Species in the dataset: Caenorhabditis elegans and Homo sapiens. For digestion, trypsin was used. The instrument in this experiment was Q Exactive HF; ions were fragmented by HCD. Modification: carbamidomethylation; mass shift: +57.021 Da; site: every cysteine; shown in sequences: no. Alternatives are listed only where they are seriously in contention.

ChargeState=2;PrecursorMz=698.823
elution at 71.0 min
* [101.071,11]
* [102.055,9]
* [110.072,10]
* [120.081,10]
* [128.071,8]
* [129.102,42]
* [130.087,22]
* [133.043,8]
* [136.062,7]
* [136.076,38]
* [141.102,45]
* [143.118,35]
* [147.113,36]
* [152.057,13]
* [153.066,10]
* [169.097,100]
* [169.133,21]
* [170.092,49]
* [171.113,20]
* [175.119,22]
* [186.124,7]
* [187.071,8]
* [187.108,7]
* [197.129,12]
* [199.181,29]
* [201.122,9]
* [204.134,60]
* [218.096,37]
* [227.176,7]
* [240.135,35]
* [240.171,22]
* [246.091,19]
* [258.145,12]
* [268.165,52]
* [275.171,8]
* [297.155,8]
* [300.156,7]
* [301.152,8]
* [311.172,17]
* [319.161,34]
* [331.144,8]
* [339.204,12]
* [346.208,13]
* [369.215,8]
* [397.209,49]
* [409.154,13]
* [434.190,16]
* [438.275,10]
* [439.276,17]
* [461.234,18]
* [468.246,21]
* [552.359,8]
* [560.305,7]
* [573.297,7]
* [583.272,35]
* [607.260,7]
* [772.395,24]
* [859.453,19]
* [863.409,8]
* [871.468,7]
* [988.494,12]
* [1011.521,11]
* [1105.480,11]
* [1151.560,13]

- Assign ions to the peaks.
  147.11: y1
275.17: y2
346.21: y3
461.23: y4
560.31: y5
859.45: y8
988.49: y9
1151.56: y10
246.09: b2
409.15: b3
129.10: y1-H2O
130.09: y1-NH3
258.15: y2-NH3
218.10: a2
300.16: internal GEL
101.07: imm. Q
102.06: imm. E
136.08: imm. Y

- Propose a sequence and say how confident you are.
  NMYEGELVDAQK
How sure: 99%
Competing matches: n/a

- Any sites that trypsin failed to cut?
  No.

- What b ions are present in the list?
  b2 and b3.

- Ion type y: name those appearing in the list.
  y1, y2, y3, y4, y5, y8, y9 and y10.

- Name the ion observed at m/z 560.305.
  The identity of the m/z 560.305 peak is y5: the last 5 residues (VDAQK), charge 1+.